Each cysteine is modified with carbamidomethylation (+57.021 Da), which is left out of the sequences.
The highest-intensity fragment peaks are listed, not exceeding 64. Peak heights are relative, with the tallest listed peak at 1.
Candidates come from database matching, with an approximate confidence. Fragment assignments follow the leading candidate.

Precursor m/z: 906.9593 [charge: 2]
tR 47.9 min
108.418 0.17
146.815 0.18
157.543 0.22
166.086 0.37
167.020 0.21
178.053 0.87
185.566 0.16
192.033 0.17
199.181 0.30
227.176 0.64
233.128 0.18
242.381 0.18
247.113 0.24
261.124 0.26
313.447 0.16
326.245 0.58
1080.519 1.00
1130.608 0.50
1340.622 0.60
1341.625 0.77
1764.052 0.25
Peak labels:
1080.52 y10
1340.62 y12
227.18 b2
326.25 b3
199.18 a2
1341.63 y12 isotope
Rank 1: IIVM[Oxidation]PYPSEGLESAYK [0.65]; alternatively IIVM[Oxidation]PYPSEGIESAYK [0.25]

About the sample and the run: Proteolysis was carried out with trypsin. Spectra were acquired by HCD fragmentation; the instrument was Q Exactive.